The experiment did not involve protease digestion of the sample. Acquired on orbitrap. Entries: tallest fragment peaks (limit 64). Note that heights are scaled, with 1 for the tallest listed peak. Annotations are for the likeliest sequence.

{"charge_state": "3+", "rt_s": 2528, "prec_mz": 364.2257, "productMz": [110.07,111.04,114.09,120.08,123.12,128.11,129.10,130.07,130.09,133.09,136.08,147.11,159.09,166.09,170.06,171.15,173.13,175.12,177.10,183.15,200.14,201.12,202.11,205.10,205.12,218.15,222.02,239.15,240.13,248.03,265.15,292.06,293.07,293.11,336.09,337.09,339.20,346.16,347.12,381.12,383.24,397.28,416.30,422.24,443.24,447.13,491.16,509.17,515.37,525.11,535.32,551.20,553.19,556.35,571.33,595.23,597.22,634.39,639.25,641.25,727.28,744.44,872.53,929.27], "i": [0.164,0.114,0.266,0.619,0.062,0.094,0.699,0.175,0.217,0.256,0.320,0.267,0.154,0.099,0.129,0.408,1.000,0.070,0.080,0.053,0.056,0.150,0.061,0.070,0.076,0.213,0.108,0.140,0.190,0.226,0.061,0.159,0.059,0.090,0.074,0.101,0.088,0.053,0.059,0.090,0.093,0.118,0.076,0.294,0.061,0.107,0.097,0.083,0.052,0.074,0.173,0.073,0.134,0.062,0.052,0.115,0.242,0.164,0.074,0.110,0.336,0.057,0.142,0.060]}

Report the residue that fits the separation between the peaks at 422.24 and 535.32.
The spacing comes out at 113.08. That corresponds to leucine or isoleucine (L/I), residue mass 113.08.

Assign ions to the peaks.
173.13 a2+
129.10 y1-H2O+
120.08 F immonium
422.24 y4+
147.11 y1+
130.09 y1-NH3+
218.15 y2+
535.32 y5+
634.39 y6+
201.12 b2+
556.35 b5+
200.14 y2-H2O+

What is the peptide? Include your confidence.
SIQKVIGFAK (prob. 0.99)

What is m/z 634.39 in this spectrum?
The peak at m/z 634.39 belongs to y6+, i.e. the last 6 residues (VIGFAK), charge 1+.